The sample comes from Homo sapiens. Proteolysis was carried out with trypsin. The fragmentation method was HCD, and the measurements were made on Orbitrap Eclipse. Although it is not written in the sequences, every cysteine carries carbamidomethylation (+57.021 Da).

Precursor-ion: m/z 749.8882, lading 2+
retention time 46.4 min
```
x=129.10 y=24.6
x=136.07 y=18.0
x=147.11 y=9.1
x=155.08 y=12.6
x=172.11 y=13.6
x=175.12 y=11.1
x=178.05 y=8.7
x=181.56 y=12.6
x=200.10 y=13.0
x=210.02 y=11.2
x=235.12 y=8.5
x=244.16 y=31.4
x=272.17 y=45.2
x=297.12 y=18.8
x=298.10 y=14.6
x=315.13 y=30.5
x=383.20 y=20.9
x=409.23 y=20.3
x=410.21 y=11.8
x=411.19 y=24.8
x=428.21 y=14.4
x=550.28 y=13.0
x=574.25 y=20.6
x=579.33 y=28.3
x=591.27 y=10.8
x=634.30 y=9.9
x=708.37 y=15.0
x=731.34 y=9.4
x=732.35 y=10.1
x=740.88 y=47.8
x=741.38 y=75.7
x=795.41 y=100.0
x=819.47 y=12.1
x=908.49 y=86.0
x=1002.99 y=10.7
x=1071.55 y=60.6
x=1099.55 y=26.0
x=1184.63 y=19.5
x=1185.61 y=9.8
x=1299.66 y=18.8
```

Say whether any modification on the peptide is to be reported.
No.

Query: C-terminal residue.
Arginine (R).

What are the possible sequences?
QADLYISEGLHPR
Assignment confidence: 99%

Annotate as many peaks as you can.
175.12 → y1+
272.17 → y2+
409.23 → y3+
579.33 → y5+
708.37 → y6+
795.41 → y7+
908.49 → y8+
1071.55 → y9+
1184.63 → y10+
1299.66 → y11+
200.10 → b2+
315.13 → b3+
428.21 → b4+
591.27 → b5+
297.12 → b3-H2O+
298.10 → b3-NH3+
411.19 → b4-NH3+
574.25 → b5-NH3+
172.11 → a2+
740.88 → parent-H2O++
741.38 → parent-NH3++
235.12 → internal HP
136.07 → imm(Y)

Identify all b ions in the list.
b2, b3, b4 and b5.